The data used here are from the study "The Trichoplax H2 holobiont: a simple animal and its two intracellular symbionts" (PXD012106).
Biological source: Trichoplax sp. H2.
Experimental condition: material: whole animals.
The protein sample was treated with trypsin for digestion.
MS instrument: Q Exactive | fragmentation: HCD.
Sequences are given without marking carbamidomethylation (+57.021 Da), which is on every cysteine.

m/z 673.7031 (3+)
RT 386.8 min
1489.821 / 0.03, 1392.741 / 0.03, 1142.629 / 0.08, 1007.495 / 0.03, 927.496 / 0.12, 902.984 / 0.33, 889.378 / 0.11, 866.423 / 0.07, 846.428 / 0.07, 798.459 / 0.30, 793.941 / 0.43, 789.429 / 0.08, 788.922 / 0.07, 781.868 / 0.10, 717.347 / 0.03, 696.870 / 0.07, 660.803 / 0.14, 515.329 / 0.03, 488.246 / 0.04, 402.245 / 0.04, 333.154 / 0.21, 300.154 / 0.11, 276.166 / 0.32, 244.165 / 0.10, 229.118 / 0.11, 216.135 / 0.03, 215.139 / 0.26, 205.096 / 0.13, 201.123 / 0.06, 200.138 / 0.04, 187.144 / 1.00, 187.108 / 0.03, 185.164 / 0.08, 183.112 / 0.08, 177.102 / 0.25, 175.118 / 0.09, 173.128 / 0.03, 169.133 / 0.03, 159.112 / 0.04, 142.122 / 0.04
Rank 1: TILDALSYSKEPWILNR
P(correct): 99%
Lower-ranked matches: none close
Mods: none; Chemical formula: C93H147N23O27; Calculated monoisotopic mass: 2018.0837 Da; Share of listed intensity explained: 57%; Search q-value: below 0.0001; Protein: Aminopeptidase (TRIADDRAFT_20166, B3RHX4); Precursor neutral mass: 2018.087 Da; Stretches of unproven order: T1-I2, A5-L6, S7-Y8, S9-K10, P12-W13, L15-N16
Peak assignments: 175.118 [y1]; 402.245 [y3]; 515.329 [y4]; 798.459 [y6]; 927.496 [y7]; 1142.629 [y9]; 1392.741 [y11]; 696.870 [y11(2+)]; 788.922 [y13(2+)]; 846.428 [y14(2+)]; 902.984 [y15(2+)]; 215.139 [b2]; 187.144 [a2]; 173.128 [int(LS-28)]; 183.112 [int(LS-18)]; 201.123 [int(LS)]; 216.135 [int(SK)]; 229.118 [int(LD)]; 300.154 [int(LDA)]; 789.429 [y13(2+) isotope]